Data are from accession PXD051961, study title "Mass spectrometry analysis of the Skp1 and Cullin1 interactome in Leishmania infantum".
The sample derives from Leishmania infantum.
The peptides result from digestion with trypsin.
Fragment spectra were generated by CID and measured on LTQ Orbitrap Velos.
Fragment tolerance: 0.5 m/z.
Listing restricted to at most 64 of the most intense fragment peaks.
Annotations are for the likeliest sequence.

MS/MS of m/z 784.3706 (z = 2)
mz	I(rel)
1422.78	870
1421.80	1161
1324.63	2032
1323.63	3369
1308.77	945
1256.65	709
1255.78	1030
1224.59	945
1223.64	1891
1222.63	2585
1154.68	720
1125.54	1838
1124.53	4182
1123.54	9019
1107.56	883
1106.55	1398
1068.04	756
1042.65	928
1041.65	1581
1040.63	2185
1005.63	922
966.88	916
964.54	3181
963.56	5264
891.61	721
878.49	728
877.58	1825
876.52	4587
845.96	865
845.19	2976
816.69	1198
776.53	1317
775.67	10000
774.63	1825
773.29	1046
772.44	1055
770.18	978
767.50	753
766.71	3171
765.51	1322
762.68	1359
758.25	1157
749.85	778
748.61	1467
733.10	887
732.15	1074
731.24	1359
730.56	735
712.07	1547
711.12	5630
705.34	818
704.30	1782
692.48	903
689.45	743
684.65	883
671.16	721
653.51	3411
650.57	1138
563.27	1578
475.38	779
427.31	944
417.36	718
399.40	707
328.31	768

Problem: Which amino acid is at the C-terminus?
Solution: K, that is, lysine.

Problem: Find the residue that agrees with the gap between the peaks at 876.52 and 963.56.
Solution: The distance between the peaks is 87.04, which fits the residue mass of serine (S), 87.03.

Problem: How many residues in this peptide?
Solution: It contains 14 residues.

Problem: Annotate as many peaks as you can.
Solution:
* 563.27 = y5
* 876.52 = y8
* 963.56 = y9
* 1123.54 = y10
* 1222.63 = y11
* 1323.63 = y12
* 711.12 = y13²⁺
* 1005.63 = b9
* 1421.80 = b13
* 1106.55 = y10-NH3
* 653.51 = y12-H2O²⁺
* 328.31 = b3-H2O
* 427.31 = b4-H2O
* 417.36 = a4
* 692.48 = y6 or b6
* 775.67 = p-H2O²⁺
* 877.58 = y8 isotope
* 964.54 = y9 isotope
* 1107.56 = y10-NH3 isotope
* 1124.53 = y10 isotope
* 1223.64 = y11 isotope
* 1324.63 = y12 isotope
* 1422.78 = b13 isotope

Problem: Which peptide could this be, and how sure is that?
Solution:
  FPTVC[Carbamidomethyl]SPSESLTDK (99%)